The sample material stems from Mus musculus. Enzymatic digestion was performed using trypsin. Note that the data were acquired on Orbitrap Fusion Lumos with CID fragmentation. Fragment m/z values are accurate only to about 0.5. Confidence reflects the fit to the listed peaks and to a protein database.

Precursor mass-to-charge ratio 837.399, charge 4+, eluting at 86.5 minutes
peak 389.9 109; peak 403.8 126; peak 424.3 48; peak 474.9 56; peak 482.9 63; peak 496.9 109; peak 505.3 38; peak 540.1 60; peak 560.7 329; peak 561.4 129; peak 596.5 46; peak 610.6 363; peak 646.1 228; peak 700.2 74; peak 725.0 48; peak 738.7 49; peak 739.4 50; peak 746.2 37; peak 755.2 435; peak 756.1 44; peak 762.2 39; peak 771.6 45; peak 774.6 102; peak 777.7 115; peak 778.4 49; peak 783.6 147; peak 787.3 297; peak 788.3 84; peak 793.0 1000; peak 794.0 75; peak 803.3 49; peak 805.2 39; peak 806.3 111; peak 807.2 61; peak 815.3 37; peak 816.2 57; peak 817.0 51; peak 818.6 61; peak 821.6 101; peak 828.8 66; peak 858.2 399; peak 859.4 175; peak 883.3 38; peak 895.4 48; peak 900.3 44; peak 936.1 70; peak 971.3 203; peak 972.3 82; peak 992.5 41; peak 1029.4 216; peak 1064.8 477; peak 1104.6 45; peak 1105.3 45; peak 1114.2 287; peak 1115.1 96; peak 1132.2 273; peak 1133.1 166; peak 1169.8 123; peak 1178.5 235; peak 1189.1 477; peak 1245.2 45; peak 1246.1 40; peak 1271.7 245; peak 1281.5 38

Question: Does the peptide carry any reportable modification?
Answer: Yes, it carries a TMT 6/10/11-plex tag on the N-terminus, oxidation on M15 and carbamidomethylation on C23.

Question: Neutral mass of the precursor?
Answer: 3345.567 Da, obtained as 4 × (m/z − 1.00728).

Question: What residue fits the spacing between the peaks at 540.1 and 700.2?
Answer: The difference is 160.1, which corresponds to cysteine (C) with carbamidomethylation, residue mass 160.0.

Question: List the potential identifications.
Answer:
1) [+229.1629]-GHEGPVWQVAWAHPM[+15.9949]YGNILASC[+57.0215]SYDR: 99%

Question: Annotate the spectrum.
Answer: b19+++ = 793.0, y18++ = 1064.8, b19++ = 1189.1, b18+++ = 755.2, y7 = 858.2, b9++ = 610.6, b8++ = 560.7, y6 = 787.3, y19++ = 1114.2, b18++ = 1132.2, y20++ = 1178.5, b10++ = 646.1, y17++ = 1029.4, y8 = 971.3, y7 iso1 = 859.4, y13++ = 783.6, b6++ = 403.8, b6 = 806.3, b7++ = 496.9, y8 iso1 = 972.3, y5 = 700.2, y16++ = 936.1, b6 iso1 = 807.2, y4 = 540.1, b2 = 424.3, b20++ = 1245.2, y15++ = 900.3, b7 = 992.5

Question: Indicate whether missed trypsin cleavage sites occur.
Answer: Zero.

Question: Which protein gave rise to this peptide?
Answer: Protein SEC13 homolog (Sec13, Q9D1M0), residues 55 to 81.

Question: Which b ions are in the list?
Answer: b2, b6, b7, b8, b9, b10, b18, b19 and b20.

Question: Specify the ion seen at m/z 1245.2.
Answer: m/z 1245.2 represents b20++, namely the first 20 residues (GHEGPVWQVAWAHPMYGNIL), charge 2+.